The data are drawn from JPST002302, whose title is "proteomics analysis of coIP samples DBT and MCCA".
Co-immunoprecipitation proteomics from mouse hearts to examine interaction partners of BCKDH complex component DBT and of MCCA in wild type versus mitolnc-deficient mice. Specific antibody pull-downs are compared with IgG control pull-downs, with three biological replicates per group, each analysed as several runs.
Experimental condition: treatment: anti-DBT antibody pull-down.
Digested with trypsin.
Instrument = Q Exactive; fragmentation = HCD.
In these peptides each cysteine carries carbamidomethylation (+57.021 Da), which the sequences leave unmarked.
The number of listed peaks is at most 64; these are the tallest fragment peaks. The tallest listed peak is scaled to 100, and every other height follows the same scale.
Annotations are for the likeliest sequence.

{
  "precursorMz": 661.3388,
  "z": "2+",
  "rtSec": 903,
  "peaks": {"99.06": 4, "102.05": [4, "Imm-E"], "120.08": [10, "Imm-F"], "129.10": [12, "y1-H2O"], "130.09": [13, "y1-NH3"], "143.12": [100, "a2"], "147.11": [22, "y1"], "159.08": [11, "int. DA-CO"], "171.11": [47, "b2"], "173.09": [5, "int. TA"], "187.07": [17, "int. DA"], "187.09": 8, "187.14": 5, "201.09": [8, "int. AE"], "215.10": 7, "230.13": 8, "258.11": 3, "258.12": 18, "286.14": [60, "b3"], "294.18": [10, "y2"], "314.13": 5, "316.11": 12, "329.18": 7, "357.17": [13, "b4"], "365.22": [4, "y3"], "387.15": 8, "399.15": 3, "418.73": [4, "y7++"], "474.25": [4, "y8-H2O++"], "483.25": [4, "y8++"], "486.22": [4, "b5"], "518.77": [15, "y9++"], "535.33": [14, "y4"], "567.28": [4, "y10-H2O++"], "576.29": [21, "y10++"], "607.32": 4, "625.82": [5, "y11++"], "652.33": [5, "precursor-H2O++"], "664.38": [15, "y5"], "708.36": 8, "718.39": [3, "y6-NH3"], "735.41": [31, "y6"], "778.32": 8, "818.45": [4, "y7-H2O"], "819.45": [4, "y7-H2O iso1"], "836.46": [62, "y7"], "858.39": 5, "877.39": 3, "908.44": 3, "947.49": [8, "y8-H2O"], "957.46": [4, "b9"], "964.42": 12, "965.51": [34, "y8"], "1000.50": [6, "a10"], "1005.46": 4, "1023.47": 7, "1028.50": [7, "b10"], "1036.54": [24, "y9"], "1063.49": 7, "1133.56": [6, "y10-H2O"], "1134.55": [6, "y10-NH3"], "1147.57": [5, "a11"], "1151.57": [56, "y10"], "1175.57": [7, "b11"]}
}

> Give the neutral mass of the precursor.
In daltons, 1320.663, from (m/z − 1.00728) × 2.

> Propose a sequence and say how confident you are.
AVDAETAEK[Acetyl]AFK
Confidence: 90%